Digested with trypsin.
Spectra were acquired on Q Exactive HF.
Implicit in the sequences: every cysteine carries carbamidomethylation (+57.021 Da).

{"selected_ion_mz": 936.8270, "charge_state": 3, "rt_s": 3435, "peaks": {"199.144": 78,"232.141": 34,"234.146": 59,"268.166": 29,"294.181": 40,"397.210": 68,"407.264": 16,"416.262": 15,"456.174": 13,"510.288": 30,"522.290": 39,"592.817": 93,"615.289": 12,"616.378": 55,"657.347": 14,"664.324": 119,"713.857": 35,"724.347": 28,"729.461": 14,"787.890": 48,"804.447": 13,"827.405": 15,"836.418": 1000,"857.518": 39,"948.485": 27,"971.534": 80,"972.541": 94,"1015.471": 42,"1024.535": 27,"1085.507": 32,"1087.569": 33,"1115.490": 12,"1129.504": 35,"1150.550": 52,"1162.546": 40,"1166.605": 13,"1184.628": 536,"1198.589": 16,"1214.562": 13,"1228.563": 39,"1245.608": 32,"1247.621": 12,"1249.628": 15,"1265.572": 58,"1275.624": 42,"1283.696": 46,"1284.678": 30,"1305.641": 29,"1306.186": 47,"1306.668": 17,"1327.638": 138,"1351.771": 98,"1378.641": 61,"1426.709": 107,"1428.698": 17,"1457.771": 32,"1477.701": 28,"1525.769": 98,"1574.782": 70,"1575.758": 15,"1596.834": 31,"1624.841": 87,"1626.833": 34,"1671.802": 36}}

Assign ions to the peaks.
b2: 199.14
y2: 232.14
y4: 416.26
int. PDDQ: 456.17
y11(2+): 592.82
y6: 616.38
b11(2+): 664.32
b12(2+): 713.86
y7: 729.46
y8: 857.52
y9: 972.54
b9: 1085.51
y10: 1087.57
y11-18: 1166.61
y11: 1184.63
b10: 1198.59
y12: 1283.70
b11: 1327.64
b12: 1426.71
b13: 1525.77
b14: 1624.84

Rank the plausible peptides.
VVIDEEEDRIEVVVPDDQLSLAIGR
Confidence in the match: firm, 99%

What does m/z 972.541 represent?
Assignment for m/z 972.541: y9, i.e. the last 9 residues (DQLSLAIGR), charge 1+.

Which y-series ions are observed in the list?
y2, y4, y6, y7, y8, y9, y10, y11 and y12.

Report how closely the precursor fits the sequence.
The error is +1.4 ppm relative to the theoretical m/z of 936.8257.

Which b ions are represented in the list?
b2, b9, b10, b11, b12, b13 and b14.